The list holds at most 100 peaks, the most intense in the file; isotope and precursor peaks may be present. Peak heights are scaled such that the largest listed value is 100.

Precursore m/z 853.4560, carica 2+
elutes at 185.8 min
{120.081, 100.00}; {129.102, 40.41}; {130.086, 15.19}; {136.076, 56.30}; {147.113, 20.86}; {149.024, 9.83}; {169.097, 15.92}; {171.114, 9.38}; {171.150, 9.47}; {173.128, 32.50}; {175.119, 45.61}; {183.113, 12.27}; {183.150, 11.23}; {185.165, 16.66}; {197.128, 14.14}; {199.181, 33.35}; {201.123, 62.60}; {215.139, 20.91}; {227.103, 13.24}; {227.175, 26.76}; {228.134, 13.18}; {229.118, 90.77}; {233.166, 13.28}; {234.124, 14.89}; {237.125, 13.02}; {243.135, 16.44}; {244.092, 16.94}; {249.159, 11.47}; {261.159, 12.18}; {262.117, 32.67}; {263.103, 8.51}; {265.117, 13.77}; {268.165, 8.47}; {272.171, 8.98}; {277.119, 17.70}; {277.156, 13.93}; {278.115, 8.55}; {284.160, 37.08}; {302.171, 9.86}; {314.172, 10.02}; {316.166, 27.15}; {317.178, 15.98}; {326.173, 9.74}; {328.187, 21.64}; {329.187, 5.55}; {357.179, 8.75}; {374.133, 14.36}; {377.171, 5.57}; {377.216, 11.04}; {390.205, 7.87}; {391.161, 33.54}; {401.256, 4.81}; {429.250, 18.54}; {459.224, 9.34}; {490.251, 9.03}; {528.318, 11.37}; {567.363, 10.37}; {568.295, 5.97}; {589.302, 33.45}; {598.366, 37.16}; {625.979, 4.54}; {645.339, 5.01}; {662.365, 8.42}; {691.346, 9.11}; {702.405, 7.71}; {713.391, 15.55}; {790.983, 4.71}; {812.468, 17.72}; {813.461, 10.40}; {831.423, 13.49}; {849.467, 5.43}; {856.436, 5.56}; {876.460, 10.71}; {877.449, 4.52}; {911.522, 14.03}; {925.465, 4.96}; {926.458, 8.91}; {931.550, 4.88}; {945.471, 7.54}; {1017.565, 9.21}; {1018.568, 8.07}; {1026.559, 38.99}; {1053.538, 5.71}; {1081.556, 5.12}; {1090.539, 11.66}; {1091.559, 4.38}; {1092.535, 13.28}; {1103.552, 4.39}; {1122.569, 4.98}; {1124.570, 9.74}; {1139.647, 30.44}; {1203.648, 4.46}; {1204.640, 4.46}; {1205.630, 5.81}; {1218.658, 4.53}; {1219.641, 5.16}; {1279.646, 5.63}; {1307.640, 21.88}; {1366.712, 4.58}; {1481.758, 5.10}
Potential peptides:
1. VEVVDFPAFIVIDDK: 0.99
Chemical formula: C81H124N16O24
Monoisotopic mass: 1704.8974 Da
Error: +0.0 ppm
Share of listed intensity explained: 30%
Measured neutral mass: 1704.897 Da
Order taken from the database: V1-E2, D5-F6, P7-A8, I10-V11
Fragment assignments:
* 120.08 = imm F
* 229.12 = b2
* 201.12 = a2
* 129.10 = y1-H2O
* 316.17 = int(FPA)
* 328.19 = b3
* 147.11 = y1
* 429.25 = int(PAFI)
* 130.09 = y1-NH3
* 528.32 = int(PAFIV)
* 314.17 = int(VVD)
* 459.22 = int(VDFP)
* 1017.57 = y9
* 490.25 = y4
* 1018.57 = y9 isotope
* 702.41 = y6
* 1279.65 = y11
* 377.17 = y3
* 849.47 = y7

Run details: The biological material was derived from Schistosoma mansoni. Experimental condition: material: male head; time: adult, 45 days after mouse infection; sex: male. Protease: trypsin.